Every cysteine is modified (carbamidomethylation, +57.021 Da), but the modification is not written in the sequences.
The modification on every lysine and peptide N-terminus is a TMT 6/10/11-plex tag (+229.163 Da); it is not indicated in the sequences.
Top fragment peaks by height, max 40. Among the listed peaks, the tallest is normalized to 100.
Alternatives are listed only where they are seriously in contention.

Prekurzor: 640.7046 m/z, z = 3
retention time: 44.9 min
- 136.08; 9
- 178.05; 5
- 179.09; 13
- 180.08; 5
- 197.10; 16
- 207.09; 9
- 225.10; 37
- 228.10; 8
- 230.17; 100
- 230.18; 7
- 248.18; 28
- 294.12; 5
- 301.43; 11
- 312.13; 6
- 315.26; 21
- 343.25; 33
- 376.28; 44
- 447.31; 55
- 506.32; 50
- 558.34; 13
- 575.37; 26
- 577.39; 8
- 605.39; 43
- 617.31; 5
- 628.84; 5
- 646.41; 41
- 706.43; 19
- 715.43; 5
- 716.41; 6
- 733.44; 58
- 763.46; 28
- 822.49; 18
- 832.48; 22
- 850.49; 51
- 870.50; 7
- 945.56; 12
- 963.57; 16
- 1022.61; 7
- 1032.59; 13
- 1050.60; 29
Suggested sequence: IYVTGSLSHSAQAK [0.99]
Intensity explained: 91%; Backbone bonds with an ion: 13 of 13; Protein match: Vitronectin (Vtn, P29788); Location: 353-366; Taxon: Mus musculus
Peaks accounted for: y1 (376.28), y2 (447.31), y3 (575.37), y4 (646.41), y5 (733.44), y6 (870.50), b1 (343.25), b2 (506.32), b3 (605.39), b4 (706.43), b5 (763.46), b6 (850.49), b7 (963.57), b8 (1050.60), y3-NH3 (558.34), y5-H2O (715.43), y5-NH3 (716.41), b6-H2O (832.48), b7-H2O (945.56), b8-H2O (1032.59), b10-H2O++ (628.84), a1 (315.26), a3 (577.39), a6 (822.49), a8 (1022.61), int SH-CO (197.10), int SH-H2O (207.09), int SH (225.10), int SHS-H2O (294.12), int SHS (312.13), Y immonium (136.08), whole tag (230.17)

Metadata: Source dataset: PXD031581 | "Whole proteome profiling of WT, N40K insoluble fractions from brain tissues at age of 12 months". Material from Mus musculus was analysed. Conditions of this sample: run type: fraction series; material: hippocampus; time: 12 months of age; extract: RIPA-insoluble fraction (8 M urea, 2% SDS); tmt mix: wild type and N40K transgenic; fraction: 29. Proteins were cut into peptides with trypsin. Instrument = Q Exactive HF; fragmentation = HCD.